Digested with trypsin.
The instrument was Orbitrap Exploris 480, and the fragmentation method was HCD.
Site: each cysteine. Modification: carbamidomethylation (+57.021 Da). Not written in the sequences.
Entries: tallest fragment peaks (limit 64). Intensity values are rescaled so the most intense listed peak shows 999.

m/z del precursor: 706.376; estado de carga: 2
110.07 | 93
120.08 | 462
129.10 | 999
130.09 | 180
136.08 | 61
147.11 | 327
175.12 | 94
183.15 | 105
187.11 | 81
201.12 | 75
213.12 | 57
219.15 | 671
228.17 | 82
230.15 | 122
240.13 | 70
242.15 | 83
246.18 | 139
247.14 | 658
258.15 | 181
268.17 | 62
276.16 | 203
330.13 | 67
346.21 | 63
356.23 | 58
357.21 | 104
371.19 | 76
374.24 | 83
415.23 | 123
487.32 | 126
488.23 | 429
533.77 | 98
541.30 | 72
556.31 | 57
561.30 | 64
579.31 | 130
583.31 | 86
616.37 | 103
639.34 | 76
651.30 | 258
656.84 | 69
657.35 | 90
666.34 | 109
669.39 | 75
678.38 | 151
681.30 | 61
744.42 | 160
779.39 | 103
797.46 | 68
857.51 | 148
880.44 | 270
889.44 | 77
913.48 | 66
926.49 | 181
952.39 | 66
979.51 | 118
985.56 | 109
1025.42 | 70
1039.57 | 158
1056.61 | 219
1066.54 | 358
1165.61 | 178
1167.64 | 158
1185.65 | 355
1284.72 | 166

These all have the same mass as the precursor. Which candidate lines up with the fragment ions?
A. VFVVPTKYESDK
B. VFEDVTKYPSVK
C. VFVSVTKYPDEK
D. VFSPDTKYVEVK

C fits best. b and y ion matches: 8 for A, 6 for B, 14 for C and 6 for D.

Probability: 99%
Fragment matches:
120.08	Imm-F
129.10	y1-H2O
130.09	y1-NH3
136.08	Imm-Y
147.11	y1
187.11	internal VS
201.12	internal VT
219.15	a2
230.15	internal TK
247.14	b2
258.15	y2-H2O
276.16	y2
346.21	b3
415.23	b4-H2O
488.23	y4
533.77	y9(2+)
583.31	y10(2+)
651.30	y5
656.84	y11(2+)
744.42	b7-NH3
779.39	y6
880.44	y7
979.51	y8
1066.54	y9
1165.61	y10
Likely also present: KVEAQLQELQVK (2+), giving b2 228.17, y2 246.18, b3 357.21, y3 374.24, y4 487.32, b5 556.31, y5 616.37, b6 669.39, b7 797.46, y7 857.51, b8 926.49, y8 985.56, b9 1039.57, y9 1056.61, b10 1167.64, y10 1185.65, y11 1284.72